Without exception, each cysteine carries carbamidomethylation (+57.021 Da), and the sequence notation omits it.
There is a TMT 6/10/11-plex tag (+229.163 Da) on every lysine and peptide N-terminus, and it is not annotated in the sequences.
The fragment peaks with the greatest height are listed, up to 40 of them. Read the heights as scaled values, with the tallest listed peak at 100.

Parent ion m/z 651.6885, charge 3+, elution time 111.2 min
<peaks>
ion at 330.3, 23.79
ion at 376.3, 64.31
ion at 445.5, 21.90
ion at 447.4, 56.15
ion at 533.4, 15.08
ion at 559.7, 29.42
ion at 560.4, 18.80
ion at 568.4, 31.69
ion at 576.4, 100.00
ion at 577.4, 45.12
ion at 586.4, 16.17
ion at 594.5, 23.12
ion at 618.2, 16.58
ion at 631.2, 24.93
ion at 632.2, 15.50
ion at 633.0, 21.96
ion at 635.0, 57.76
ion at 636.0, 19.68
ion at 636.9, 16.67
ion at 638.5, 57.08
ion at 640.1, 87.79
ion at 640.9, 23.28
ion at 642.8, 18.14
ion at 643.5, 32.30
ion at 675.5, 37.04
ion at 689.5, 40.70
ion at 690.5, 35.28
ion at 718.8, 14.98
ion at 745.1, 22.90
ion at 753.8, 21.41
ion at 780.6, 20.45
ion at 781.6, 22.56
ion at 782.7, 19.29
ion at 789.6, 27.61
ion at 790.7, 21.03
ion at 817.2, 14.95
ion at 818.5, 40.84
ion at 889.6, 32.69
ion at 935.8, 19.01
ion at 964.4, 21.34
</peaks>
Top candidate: ALYIQAN(deam)NCVEAK
Chance of being right: 0.55
Close rivals: ALYIQANN(deam)CVEAK (prob. 0.45)
From protein: Ras GTPase-activating protein 3 (RASA3, Q14644)
Matched peaks (best match):
| m/z | ion |
|---|---|
| 576.4 | y3 |
| 640.1 | b9++ |
| 376.3 | y1 |
| 447.4 | y2 |
| 818.5 | b5 |
| 689.5 | b10++ |
| 675.5 | y4 |
| 889.6 | b6 |
| 568.4 | y8++ |
| 789.6 | b12++ |
| 745.1 | b11-H2O++ |
| 445.5 | b6++ |
| 753.8 | b11++ |
| 780.6 | b12-H2O++ |

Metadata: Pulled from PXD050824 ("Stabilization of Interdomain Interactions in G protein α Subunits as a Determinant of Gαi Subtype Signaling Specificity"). Sampled organism(s): Homo sapiens. Digestion protease: trypsin. How were the spectra acquired? On Orbitrap Fusion, using CID. Low-resolution MS/MS; allow 0.5 m/z on fragment masses.